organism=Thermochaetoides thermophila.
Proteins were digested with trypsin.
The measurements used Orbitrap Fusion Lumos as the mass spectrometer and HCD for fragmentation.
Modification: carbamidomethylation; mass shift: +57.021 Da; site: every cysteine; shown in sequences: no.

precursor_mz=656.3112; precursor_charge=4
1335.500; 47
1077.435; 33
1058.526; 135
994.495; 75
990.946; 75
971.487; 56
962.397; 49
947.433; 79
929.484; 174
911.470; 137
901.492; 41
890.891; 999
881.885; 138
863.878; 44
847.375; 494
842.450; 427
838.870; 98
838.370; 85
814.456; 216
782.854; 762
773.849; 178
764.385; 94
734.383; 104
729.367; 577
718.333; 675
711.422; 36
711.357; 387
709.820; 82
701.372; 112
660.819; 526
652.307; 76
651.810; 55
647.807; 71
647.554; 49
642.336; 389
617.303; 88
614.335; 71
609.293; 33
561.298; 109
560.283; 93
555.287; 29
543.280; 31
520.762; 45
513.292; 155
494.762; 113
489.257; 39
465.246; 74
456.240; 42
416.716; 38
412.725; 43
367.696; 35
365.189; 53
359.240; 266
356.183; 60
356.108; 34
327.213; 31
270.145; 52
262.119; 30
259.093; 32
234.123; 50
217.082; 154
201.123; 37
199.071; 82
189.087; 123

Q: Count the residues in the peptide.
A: Residue count: 23.

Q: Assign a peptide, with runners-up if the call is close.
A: RLGWESLSEEDSNMGVRDSDIAR (high)

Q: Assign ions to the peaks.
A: {"359.240": "y3", "561.298": "y5", "416.716": "y7(2+)", "494.762": "y9(2+)", "560.283": "y10(2+)", "617.303": "y11(2+)", "660.819": "y12(2+)", "718.333": "y13(2+)", "782.854": "y14(2+)", "847.375": "y15(2+)", "890.891": "y16(2+)", "947.433": "y17(2+)", "990.946": "y18(2+)", "327.213": "b3", "513.292": "b4", "642.336": "b5", "729.367": "b6", "365.189": "b6(2+)", "842.450": "b7", "929.484": "b8", "465.246": "b8(2+)", "1058.526": "b9", "971.487": "y9-NH3", "652.307": "y12-NH3(2+)", "709.820": "y13-NH3(2+)", "773.849": "y14-H2O(2+)", "838.370": "y15-H2O(2+)", "838.870": "y15-NH3(2+)", "881.885": "y16-H2O(2+)", "711.357": "b6-H2O", "356.183": "b6-H2O(2+)", "412.725": "b7-H2O(2+)", "911.470": "b8-H2O", "456.240": "b8-H2O(2+)", "520.762": "b9-H2O(2+)", "701.372": "a6", "814.456": "a7", "901.492": "a8", "189.087": "internal-ES-CO", "199.071": "internal-ES-H2O", "201.123": "internal-SL", "217.082": "internal-ES", "259.093": "internal-EE"}

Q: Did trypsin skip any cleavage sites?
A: Count: 2. Location: after R1 and R17.

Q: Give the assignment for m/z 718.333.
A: Ion: y13(2+). m/z: 718.333. Corresponds to the last 13 residues (DSNMGVRDSDIAR), charge 2+.